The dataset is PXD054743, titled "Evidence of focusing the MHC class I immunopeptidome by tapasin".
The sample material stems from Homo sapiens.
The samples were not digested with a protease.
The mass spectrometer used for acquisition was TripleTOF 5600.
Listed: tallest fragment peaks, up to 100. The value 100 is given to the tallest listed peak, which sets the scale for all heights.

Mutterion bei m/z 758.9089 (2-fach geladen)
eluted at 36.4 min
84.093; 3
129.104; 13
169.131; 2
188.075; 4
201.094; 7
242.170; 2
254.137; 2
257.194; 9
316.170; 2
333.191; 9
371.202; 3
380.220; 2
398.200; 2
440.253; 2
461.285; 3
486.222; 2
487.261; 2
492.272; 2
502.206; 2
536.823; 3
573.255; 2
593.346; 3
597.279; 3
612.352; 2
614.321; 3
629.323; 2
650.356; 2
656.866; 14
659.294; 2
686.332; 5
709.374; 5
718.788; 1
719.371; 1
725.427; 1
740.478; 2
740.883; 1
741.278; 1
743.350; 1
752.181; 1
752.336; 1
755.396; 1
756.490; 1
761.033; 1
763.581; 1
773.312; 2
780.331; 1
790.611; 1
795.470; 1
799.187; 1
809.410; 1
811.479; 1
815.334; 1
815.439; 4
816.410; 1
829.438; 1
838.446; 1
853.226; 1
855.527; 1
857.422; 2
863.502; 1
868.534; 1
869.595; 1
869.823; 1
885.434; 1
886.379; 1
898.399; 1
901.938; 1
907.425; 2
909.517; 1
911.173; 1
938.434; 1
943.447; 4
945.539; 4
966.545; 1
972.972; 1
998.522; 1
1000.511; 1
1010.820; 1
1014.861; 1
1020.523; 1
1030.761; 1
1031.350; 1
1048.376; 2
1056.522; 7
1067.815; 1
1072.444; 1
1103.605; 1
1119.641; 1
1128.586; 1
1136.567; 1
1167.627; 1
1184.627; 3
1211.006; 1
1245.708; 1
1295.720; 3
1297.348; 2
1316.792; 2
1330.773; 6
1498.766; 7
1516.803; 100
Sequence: AEEDKLEQIKKW, high, 98%
Modified residues: none; Formula: C68H109N17O22; Intensity explained: 45%; Bond coverage: 7 of 11; Protein: Prolyl 4-hydroxylase subunit alpha-1 (P4HA1, P13674)
Annotation:
316.17 → y2-NH3
333.19 → y2
461.29 → y3
536.82 → y8(2+)
573.26 → b5
650.36 → y10-NH3(2+)
656.87 → b11(2+)
686.33 → b6
943.45 → b8
1056.52 → b9
1184.63 → b10
1516.80 → p